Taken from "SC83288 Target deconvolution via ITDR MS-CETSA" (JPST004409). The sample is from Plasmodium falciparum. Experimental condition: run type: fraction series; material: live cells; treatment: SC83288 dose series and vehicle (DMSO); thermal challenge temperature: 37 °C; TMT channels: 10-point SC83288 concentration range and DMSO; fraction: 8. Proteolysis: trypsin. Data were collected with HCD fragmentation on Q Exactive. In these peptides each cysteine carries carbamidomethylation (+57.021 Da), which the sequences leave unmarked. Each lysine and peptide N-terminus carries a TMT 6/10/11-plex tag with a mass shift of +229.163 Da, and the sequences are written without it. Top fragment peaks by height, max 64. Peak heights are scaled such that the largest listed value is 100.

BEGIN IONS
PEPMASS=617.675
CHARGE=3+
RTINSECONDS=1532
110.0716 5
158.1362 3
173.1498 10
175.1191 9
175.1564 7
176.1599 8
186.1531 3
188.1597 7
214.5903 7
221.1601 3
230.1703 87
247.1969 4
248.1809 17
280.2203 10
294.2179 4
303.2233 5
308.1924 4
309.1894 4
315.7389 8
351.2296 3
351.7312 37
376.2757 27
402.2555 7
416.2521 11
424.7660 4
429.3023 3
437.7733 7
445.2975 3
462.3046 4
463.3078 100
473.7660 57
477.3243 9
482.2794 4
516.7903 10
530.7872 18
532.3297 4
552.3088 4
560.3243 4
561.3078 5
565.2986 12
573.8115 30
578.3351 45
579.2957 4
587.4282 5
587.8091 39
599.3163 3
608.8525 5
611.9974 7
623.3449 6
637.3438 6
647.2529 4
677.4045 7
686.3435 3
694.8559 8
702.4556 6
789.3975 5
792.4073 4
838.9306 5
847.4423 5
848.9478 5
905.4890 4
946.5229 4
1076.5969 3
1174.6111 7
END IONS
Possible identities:
#1 KDEDNNVN(+0.98)SK (99%)
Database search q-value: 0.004
Precursor neutral mass: 1850.003 Da
Order not fixed by the main ion series: none
Peak assignments: y1 +K 376.2757, y2 +S 463.3078, y3 +N(+0.98) 578.3351, y4 +V 677.4045, y6 +NN 905.4890, b1 +K 587.4282, b1^2 294.2179, b2 +D 702.4556, b2^2 351.7312, b3^2 +E 416.2521, b4 +D 946.5229, b4^2 473.7660, b5^2 +N 530.7872, b6 +N 1174.6111, b6^2 587.8091, b7^2 +V 637.3438, b8^2 +N(+0.98) 694.8559, y2-H2O 445.2975, y3-H2O 560.3243, y3-NH3 561.3078, b6-NH3^2 579.2957, b8-NH3^2 686.3435, precursor-NH3^3 611.9974, intact tag 230.1703